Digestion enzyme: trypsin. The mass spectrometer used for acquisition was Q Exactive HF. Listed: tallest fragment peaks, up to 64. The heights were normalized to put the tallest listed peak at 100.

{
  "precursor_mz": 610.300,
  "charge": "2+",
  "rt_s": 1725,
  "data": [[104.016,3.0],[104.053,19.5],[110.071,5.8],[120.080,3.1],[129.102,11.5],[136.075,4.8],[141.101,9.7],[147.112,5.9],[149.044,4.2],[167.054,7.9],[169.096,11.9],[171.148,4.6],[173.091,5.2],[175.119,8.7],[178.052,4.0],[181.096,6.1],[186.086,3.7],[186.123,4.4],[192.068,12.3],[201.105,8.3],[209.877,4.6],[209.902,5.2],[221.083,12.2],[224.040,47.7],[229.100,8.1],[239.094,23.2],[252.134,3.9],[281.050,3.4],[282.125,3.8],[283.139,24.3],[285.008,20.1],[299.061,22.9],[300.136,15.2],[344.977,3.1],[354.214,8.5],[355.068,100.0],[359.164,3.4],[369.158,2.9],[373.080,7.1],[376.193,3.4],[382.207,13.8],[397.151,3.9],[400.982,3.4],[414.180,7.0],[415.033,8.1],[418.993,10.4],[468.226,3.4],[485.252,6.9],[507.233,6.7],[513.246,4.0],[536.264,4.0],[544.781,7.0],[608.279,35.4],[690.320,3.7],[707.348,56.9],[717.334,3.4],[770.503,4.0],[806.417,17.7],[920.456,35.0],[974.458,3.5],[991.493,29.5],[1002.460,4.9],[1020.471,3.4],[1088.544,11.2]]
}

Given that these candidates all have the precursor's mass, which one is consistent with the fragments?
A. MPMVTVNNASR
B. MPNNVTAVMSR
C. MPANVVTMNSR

Which one? C, MPANVVTMNSR. The number of matched b and y ions is 5 for A, 6 for B and 14 for C.

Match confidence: 99%
Fragment matches: y(6) 707.348 | y(5) 608.279 | y(8) 920.456 | y(9) 991.493 | internal PAN 283.139 | immonium M 104.053 | y(7) 806.417 | b(3) 300.136 | internal PANV 382.207 | y(10) 1088.544 | y(1) 175.119 | a(2) 201.105 | b(2) 229.100 | y(10)^2+ 544.781 | b(4) 414.180 | a(5) 485.252 | y(4) 507.233 | y(10)-17^2+ 536.264 | b(5) 513.246 | b(4)-17 397.151 | b(3)-18 282.125 | y(6)-17 690.320 | y(9)-17 974.458 | y(3) 376.193 | y(3)-17 359.164